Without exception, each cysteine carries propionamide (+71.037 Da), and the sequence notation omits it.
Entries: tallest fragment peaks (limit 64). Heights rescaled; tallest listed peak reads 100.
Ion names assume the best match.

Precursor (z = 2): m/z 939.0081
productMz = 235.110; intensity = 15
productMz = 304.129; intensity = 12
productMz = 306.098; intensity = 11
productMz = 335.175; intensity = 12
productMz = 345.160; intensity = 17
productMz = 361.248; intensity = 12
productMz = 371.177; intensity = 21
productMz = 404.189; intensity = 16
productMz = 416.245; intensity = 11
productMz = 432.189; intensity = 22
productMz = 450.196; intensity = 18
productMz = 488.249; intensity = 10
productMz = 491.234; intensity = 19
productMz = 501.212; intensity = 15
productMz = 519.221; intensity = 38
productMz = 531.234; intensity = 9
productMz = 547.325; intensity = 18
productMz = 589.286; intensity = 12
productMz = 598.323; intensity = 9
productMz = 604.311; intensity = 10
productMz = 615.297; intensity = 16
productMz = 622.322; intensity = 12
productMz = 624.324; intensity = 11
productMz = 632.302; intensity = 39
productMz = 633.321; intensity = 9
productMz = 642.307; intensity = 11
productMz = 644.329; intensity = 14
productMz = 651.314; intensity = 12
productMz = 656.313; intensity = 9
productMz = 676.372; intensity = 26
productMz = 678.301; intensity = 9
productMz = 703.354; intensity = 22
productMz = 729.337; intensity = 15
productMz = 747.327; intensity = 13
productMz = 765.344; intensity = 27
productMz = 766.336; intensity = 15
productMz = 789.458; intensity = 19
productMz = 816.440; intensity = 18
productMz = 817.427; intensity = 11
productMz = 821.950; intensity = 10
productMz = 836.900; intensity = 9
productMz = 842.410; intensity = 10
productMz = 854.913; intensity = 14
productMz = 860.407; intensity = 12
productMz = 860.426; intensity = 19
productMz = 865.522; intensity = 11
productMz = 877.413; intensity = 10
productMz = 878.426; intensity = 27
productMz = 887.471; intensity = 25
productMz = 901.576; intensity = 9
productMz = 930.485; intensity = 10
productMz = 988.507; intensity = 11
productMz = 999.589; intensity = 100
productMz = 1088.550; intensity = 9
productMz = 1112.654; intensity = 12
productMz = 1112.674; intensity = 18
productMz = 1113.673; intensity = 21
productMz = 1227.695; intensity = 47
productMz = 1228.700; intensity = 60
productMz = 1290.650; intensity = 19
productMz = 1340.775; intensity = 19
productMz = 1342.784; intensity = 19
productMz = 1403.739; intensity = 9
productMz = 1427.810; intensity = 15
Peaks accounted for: y3 +LTK (361.248) | y4 +W (547.325) | y5 +E (676.372) | y6 +L (789.458) | y8 +PL (999.589) | y9 +L (1112.674) | y10 +D (1227.695) | y11 +I (1340.775) | y12 +S (1427.810) | y15²⁺ +AGS (821.950) | b2 +SF (235.110) | b5 +AGS (450.196) | b8 +SID (765.344) | b9 +L (878.426) | b11 +PL (1088.550) | b4-H2O (345.160) | b5-H2O (432.189) | b6-H2O (519.221) | b7-H2O (632.302) | b8-H2O (747.327) | b9-H2O (860.407) | precursor-NH3²⁺ (930.485) | y9 M+1 (1113.673) | y10 M+1 (1228.700)
Candidate: SFAGSSIDLPLLEWLTK
P(correct): 99%
PTMs: none
Chemical formula: C88H137N19O26
Theoretical neutral mass: 1875.9982 Da
Error: +1.8 ppm
Intensity explained: 54%
Cleavages seen: 10 of 16
Protein: Guanine deaminase (GDA, Q9Y2T3)
Position in protein: 89-105
Species: Homo sapiens
Precursor neutral mass: 1876.002 Da
Specificity: one end was not made by the enzyme
Residues whose order the peaks leave open: S1-F2, A3-S5, P10-L11, L15-K17

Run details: Source species: Homo sapiens. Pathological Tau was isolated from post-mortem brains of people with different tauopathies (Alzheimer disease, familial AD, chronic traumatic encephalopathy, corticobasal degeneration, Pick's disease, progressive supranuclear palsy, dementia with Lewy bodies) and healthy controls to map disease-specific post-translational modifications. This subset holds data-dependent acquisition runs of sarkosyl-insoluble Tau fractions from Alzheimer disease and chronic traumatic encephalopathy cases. Conditions of this sample: material: cerebral cortex; clinical group: chronic traumatic encephalopathy; extract: sarkosyl-insoluble fraction. For digestion, trypsin was used. The experiment used timsTOF Pro as its mass spectrometer.